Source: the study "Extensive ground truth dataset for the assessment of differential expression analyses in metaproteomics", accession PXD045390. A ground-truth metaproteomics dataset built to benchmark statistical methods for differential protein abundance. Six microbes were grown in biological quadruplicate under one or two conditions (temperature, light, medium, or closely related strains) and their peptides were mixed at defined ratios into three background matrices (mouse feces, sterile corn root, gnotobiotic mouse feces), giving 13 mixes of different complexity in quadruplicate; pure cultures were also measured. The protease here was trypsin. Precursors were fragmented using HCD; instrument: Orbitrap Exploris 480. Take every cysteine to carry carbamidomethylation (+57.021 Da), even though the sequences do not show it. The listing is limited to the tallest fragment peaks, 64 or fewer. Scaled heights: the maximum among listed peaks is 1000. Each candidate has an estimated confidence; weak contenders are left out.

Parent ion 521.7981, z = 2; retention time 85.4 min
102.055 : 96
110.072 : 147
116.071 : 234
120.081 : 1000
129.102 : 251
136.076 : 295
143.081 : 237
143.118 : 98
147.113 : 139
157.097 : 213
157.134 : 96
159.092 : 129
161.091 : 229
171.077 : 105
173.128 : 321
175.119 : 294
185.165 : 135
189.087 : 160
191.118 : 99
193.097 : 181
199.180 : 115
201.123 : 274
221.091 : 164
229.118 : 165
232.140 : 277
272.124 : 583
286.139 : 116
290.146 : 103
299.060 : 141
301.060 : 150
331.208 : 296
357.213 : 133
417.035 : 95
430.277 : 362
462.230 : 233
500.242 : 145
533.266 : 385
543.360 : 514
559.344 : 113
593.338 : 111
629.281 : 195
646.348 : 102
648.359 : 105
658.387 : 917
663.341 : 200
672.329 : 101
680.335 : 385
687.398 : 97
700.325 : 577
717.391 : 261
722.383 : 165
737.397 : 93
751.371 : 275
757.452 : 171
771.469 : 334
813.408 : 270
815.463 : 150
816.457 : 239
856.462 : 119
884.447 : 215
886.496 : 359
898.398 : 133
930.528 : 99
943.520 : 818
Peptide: VGDLDLVVGR
Estimated confidence: about even, 50%
Alternative assignments: VGDLDIVVGR (about even, 50%)
Marked peaks for the leading candidate: 129.10 is a2, 157.10 is b2, 175.12 is y1, 232.14 is y2, 272.12 is b3, 286.14 is int. GDL, 331.21 is y3, 430.28 is y4, 543.36 is y5, 658.39 is y6, 771.47 is y7, 886.50 is y8, 943.52 is y9
Likely co-fragmented peptide: RDLDEALAFATEGR, 3+, precursor 521.93. Ions: 462.23 is y4, 500.24 is b4, 533.27 is y5, 680.34 is y6, 700.33 is b6, 751.37 is y7, 813.41 is b7, 884.45 is b8